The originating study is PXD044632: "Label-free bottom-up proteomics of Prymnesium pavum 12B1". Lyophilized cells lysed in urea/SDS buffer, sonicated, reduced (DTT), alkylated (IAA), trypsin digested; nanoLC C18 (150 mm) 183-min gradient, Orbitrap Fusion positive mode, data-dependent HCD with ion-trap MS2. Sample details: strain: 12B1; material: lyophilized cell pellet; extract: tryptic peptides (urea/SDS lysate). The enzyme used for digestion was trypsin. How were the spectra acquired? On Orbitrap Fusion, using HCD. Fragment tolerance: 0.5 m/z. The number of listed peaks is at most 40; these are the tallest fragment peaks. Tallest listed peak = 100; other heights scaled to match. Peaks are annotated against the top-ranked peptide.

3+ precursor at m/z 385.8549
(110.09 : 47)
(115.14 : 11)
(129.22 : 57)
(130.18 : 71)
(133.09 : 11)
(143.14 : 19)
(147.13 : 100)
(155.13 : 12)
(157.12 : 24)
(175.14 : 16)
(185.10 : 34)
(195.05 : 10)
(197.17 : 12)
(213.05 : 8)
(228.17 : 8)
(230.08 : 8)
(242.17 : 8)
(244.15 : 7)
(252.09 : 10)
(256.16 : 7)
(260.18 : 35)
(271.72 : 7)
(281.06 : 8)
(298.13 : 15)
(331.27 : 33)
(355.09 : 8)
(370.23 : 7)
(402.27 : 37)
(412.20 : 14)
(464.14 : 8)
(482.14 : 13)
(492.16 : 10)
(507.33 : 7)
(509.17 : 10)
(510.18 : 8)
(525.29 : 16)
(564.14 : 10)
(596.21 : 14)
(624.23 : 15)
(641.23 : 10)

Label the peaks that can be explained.
147.13 is y(1)+; 260.18 is y(2)+; 331.27 is y(3)+; 402.27 is y(4)+; 256.16 is y(7)+++; 230.08 is b(2)+; 641.23 is b(5)+; 129.22 is y(1)-H2O+; 242.17 is y(2)-H2O+; 213.05 is b(2)-NH3+; 509.17 is b(4)-H2O+; 624.23 is b(5)-NH3+; 110.09 is H immonium

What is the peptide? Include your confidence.
* DNC[Carbamidomethyl]HNIAAIK: 99%

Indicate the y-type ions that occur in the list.
y1, y2, y3, y4 and y7.

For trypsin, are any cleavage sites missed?
No, none.

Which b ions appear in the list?
b2 and b5.